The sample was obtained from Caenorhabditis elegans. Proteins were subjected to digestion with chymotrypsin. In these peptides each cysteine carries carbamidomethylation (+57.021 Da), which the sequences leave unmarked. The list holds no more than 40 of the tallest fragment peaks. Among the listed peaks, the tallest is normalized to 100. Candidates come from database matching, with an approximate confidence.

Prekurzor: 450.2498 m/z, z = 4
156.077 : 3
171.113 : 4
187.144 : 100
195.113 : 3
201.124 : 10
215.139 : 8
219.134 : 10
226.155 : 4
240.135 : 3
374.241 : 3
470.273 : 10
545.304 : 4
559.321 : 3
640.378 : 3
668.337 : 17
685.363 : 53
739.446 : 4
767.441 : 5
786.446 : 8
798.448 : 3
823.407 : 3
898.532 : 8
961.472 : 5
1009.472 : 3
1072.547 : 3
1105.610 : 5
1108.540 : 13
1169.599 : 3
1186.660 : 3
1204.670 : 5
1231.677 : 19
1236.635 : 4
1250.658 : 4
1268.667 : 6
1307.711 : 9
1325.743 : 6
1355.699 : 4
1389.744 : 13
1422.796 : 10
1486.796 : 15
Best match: TIPPPKEQM(ox)AKDKVSL
Match confidence: 0.90
Theoretical neutral mass: 1796.9706 Da
Precursor mass error: -0.3 ppm
Intensity explained: 49%
Backbone bonds with an ion: 4 of 15
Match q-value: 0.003
Precursor neutral mass: 1796.970 Da
Stretches of unproven order: T1-I2, P5-V14, S15-L16
Peak annotations: a2 187.14, b12-NH3++ 668.34, y13 1486.80, y12 1389.74, y13-CH4SO 1422.80, y2-H2O 201.12, y2 219.13, b2 215.14, y12-CH4SO 1325.74, int(PK) 226.16, int(PP) 195.11